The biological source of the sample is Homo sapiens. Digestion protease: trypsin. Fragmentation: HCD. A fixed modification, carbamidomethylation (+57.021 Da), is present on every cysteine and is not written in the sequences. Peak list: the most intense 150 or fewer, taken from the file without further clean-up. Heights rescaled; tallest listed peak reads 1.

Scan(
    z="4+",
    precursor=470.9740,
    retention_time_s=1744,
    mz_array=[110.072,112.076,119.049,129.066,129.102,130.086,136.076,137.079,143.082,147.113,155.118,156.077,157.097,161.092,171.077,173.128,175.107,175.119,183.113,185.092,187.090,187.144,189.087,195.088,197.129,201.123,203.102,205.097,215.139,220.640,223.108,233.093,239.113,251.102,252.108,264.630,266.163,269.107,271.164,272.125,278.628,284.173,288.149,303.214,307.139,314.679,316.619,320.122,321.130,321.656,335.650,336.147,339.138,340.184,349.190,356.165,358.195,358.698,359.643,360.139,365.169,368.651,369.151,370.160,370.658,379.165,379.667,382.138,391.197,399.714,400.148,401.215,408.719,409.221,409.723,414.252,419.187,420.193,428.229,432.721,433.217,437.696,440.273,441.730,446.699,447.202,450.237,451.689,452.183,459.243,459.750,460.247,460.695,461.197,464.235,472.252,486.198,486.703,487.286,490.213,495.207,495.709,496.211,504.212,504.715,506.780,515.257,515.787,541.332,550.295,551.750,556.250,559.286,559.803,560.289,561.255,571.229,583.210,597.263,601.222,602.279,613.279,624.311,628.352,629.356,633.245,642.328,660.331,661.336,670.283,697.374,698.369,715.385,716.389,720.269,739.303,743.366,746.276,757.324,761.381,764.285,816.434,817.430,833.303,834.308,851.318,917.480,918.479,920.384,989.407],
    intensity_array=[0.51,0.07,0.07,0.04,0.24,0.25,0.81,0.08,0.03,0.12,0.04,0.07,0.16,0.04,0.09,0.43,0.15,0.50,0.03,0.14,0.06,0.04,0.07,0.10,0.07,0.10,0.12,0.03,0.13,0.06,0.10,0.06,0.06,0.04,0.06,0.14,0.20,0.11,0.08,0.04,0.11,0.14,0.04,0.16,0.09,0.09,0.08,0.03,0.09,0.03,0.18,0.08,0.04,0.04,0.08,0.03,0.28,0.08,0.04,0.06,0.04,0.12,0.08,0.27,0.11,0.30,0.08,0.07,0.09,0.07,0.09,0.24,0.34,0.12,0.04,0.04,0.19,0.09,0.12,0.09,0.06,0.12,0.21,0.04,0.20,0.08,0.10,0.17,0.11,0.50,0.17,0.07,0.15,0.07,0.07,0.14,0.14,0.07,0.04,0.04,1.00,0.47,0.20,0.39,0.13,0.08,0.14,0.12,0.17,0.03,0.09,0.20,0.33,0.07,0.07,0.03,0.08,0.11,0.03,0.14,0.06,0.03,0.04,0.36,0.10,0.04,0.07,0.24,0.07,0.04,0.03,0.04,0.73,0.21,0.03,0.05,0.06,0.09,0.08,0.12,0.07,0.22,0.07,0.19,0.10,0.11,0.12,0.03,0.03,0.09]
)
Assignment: MMHGGSYSLTTSSTHKR (99%)
PTMs: none
Elemental formula: C77H125N25O26S2
Monoisotopic mass: 1879.8669 Da
Error: -0.0 ppm
Intensity explained: 37%
Cleavages seen: 12 of 16
Protein match: Ras-related protein Rab-40B (RAB40B, Q12829)
Position in protein: 235-251
Species: Homo sapiens
Precursor neutral mass: 1879.867 Da
Fragment ions:
  175.119 y1 +R
  303.214 y2 +K
  440.273 y3 +H
  220.640 y3++
  271.164 y4++ +T
  628.352 y5 +S
  314.679 y5++
  715.385 y6 +S
  358.195 y6++
  816.434 y7 +T
  408.719 y7++
  917.480 y8 +T
  459.243 y8++
  515.787 y9++ +L
  400.148 b3 +MMH
  601.222 b6 +GGS
  764.285 b7 +Y
  851.318 b8 +S
  697.374 y6-H2O
  349.190 y6-H2O++
  399.714 y7-H2O++
  450.237 y8-H2O++
  506.780 y9-H2O++
  550.295 y10-H2O++
  382.138 b3-H2O
  583.210 b6-H2O
  746.276 b7-H2O
  833.303 b8-H2O
  252.108 internal-HGG
  110.072 immonium H
  136.076 immonium Y
  137.079 immonium Y M+1
  358.698 y6++ M+1
  409.221 y7++ M+1
  409.723 y7++ M+2
  629.356 y5 M+1
  716.389 y6 M+1
  817.430 y7 M+1
  834.308 b8-H2O M+1
  918.479 y8 M+1